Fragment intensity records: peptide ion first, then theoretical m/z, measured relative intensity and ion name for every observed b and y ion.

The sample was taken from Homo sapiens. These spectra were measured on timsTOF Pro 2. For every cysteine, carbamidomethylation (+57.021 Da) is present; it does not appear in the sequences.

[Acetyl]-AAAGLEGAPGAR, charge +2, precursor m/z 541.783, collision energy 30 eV
```text
[256.129:16] [b_3]
[303.178:13] [y_3]
[400.230:15] [y_4]
[528.289:10] [y_6]
[657.331:9] [y_7]
[683.336:12] [b_8]
[827.437:100] [y_9]
[908.447:7] [b_11]
```

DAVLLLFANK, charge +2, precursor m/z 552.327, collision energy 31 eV
```text
[187.071:7] [b_2]
[261.156:10] [y_2]
[286.140:23] [b_3]
[332.193:15] [y_3]
[399.224:10] [b_4]
[479.261:44] [y_4]
[512.308:17] [b_5]
[592.345:60] [y_5]
[625.392:6] [b_6]
[705.429:96] [y_6]
[772.460:2] [b_7]
[818.513:100] [y_7]
[917.582:11] [y_8]
[988.619:4] [y_9]
```

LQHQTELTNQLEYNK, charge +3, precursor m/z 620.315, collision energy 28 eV
```text
[261.156:32] [y_2]
[369.182:24] [b_6++]
[379.209:25] [b_3]
[397.706:32] [y_6++]
[424.219:51] [y_3]
[425.725:36] [b_7++]
[454.727:36] [y_7++]
[476.248:38] [b_8++]
[505.251:21] [y_8++]
[507.267:30] [b_4]
[533.270:25] [b_9++]
[553.262:89] [y_4]
[561.793:24] [y_9++]
[597.299:65] [b_10++]
[608.315:29] [b_5]
[653.841:46] [b_11++]
[666.346:100] [y_5]
[676.838:22] [y_11++]
[718.362:25] [b_12++]
[737.358:31] [b_6]
[794.404:62] [y_6]
[799.894:25] [b_13++]
[809.397:14] [y_13++]
[850.442:83] [b_7]
[856.916:16] [b_14++]
[908.447:81] [y_7]
[951.489:24] [b_8]
[1009.495:27] [y_8]
[1065.532:20] [b_9]
[1122.579:21] [y_9]
[1193.591:4] [b_10]
```